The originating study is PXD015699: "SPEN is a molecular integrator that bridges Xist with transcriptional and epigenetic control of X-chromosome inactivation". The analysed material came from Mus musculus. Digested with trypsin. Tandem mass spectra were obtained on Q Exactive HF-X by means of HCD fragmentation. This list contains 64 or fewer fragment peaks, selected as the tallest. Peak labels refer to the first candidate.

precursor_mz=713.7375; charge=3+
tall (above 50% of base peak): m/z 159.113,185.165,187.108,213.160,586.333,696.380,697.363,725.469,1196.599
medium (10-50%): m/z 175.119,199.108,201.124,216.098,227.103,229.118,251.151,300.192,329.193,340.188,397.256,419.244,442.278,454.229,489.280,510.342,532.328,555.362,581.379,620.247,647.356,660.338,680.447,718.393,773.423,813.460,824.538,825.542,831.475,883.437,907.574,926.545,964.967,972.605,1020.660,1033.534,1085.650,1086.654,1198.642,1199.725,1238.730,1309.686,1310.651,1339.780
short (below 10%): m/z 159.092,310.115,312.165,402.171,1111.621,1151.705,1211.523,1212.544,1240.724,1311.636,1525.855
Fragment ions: y3 +HLK at 397.26; y4 +L at 510.34; y5 +A at 581.38; y6 +V at 680.45; y8 +QV at 907.57; y9 +L at 1020.66; y10 +M at 1151.71; y11 +S at 1238.73; y12 +T at 1339.78; y13 +W at 1525.86; b2 +SV at 187.11; b3 +I at 300.19; a2 at 159.11; immonium W at 159.09
Top candidate: SVIVSQWTSMLQVVALHLK (0.99)
Molecular formula: C98H163N25O26S
Theoretical neutral mass: 2138.1922 Da
Share of listed intensity explained: 21%
Bonds covered: 12 of 18
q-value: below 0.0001
Observed mass: 2138.191 Da
Probable co-eluting peptide: VLYFGDHLYSDLADLMLR [z=3] - y1 at 175.12; b2 at 213.16; y3 at 419.24; y4 at 532.33; y5 at 647.36; y6 at 718.39; y7 at 831.48; y9 at 1033.53; y10 at 1196.60; y11 at 1309.69